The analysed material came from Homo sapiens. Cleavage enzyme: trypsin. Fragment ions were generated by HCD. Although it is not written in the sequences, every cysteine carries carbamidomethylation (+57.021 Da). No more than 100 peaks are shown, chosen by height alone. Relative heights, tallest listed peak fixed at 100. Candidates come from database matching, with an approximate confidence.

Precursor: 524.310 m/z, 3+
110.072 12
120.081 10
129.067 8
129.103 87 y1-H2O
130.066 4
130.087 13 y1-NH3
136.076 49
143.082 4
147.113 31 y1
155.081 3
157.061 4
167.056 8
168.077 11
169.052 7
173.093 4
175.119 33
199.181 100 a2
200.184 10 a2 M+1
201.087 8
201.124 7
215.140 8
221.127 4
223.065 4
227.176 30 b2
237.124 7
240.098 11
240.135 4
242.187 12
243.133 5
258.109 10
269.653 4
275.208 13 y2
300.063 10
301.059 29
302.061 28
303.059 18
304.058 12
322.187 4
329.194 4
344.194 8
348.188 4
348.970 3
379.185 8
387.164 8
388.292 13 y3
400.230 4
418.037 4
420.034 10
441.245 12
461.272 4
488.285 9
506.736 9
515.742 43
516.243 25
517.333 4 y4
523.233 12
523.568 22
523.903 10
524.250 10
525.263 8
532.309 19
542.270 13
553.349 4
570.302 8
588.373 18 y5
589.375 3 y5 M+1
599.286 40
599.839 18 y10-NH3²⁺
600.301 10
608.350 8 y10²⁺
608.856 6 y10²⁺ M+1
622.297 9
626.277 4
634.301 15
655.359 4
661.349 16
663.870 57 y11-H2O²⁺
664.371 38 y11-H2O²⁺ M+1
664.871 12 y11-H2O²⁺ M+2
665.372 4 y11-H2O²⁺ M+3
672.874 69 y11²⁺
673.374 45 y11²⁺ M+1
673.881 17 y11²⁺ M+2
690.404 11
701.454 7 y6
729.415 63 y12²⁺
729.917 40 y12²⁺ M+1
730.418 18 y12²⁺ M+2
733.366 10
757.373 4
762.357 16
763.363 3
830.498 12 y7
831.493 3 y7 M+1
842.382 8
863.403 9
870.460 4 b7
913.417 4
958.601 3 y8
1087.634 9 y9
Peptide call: IIEQEKEIAELKK
Confidence: firm
Alternative assignments: -
Modified residues: none; Chemical formula: C70H123N17O23; Share of listed intensity explained: 50%; Bond coverage: 12 of 12; From protein: Eukaryotic translation initiation factor 2-alpha kinase 1 (EIF2AK1, Q9BQI3); Species: Homo sapiens